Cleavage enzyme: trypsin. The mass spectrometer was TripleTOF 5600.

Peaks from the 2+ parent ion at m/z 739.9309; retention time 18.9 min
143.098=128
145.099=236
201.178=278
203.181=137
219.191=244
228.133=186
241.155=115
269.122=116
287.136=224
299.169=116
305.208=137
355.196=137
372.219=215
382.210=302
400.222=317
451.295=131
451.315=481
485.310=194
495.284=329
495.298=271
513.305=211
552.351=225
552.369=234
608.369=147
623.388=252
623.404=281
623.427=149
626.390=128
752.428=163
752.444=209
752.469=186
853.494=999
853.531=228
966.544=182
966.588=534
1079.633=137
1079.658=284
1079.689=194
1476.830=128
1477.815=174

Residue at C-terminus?
That is lysine (K).

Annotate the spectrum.
  451.32 y1
  552.37 y2
  623.40 y3
  752.44 y4
  853.49 y5
  966.59 y6
  1079.66 y7
  287.14 b4
  400.22 b5
  513.31 b6
  626.39 b7
  269.12 b4-H2O
  382.21 b5-H2O
  495.30 b6-H2O
  608.37 b7-H2O
  145.10 a2
  485.31 a6
  228.13 internal GGL

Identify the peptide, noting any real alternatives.
TAGGLLLTEATK[iTRAQ8plex]
Chance of being right: 0.99

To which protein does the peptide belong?
20 kDa chaperonin, chloroplastic (Ahy_A03g010753, A0A445DND4), residues 1117 to 1128; it is shared, with other genes numbering 2.

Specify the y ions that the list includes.
y1, y2, y3, y4, y5, y6 and y7.